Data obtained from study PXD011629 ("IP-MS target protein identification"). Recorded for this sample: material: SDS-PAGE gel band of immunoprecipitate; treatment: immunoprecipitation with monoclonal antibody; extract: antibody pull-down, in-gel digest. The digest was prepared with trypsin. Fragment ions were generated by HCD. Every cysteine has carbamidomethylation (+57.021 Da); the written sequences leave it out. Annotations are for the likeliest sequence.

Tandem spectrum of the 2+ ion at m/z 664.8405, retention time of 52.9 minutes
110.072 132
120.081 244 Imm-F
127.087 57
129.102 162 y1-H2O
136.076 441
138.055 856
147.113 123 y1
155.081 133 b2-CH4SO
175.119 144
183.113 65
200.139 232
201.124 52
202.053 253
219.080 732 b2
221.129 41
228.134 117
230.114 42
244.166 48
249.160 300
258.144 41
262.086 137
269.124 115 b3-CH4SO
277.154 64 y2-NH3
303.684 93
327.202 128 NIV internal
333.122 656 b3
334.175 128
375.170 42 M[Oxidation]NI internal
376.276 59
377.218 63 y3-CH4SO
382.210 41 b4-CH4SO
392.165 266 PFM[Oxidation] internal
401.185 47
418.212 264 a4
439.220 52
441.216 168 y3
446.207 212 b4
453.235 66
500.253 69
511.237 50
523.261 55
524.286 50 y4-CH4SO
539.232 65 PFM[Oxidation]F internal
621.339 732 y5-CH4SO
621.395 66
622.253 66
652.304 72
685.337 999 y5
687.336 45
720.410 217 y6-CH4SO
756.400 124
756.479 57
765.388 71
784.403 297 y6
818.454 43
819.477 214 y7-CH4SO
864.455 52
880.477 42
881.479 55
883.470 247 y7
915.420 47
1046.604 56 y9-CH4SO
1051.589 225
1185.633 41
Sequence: AM[Oxidation]NIVVPFM[Oxidation]FK (0.99)
Modified residues: oxidation on M2 and oxidation on M9; Elemental formula: C62H97N13O15S2; Calculated mass: 1327.6669 Da; Error: -0.3 ppm; Share of listed intensity explained: 58%; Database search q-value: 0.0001; Organism: Homo sapiens; Measured neutral mass: 1327.666 Da